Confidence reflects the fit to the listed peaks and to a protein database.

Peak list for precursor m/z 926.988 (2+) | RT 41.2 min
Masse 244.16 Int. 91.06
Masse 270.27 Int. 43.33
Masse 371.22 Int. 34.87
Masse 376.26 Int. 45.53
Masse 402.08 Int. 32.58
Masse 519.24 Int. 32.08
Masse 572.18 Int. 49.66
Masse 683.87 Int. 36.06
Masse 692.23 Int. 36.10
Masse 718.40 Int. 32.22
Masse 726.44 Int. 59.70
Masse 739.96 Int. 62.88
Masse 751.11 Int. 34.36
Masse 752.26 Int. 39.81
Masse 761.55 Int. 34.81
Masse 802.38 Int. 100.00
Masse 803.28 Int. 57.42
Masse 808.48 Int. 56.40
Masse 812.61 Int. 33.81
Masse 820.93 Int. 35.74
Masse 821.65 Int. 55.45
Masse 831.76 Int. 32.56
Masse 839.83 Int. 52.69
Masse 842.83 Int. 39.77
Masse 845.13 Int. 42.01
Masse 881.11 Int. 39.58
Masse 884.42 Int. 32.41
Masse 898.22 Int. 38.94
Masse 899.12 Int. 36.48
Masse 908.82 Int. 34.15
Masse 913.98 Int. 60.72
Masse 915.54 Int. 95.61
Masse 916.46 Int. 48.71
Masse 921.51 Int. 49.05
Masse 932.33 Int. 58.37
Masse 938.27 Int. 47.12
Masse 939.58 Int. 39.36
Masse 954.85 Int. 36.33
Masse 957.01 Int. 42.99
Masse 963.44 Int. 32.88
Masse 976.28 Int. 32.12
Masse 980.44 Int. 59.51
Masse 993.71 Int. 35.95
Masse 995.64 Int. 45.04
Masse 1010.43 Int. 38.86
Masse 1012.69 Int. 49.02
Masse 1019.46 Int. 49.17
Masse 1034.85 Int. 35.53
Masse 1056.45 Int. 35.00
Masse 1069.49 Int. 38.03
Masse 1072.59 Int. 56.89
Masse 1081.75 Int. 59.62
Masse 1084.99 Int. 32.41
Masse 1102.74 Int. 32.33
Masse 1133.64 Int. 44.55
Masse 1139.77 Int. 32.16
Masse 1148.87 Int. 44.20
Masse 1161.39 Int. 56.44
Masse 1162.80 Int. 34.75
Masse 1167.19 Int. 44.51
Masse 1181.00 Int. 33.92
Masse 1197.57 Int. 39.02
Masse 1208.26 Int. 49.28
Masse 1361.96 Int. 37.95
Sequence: VLGFC(cam)DFVLPADKFPK
ID confidence: 0.99
Elemental formula: C89H133N19O22S; Calculated monoisotopic mass: 1851.9593 Da; Share of listed intensity explained: 22%; Backbone bonds with an ion: 7 of 15; Species: Caenorhabditis elegans; Observed mass: 1851.961 Da
Explained peaks: y2 = 244.16, y4 = 519.24, y7 = 802.38, y8 = 915.54, y10 = 1161.39, y14 2+ = 820.93, b3 = 270.27, b6 = 692.23, b8 = 938.27, y7 iso1 = 803.28, y8 iso1 = 916.46

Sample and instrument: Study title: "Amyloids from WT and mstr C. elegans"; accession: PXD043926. The analysed material came from Caenorhabditis elegans. Sample details: strain: N2; genotype: wild type; material: whole worms; time: young adult; extract: amyloid enrichment (water-recovered, NaCl-precipitated insoluble fraction). Proteolysis was carried out with trypsin. Instrument: Orbitrap Fusion Lumos (fragmentation by HCD). Fragment m/z values are accurate only to about 0.5.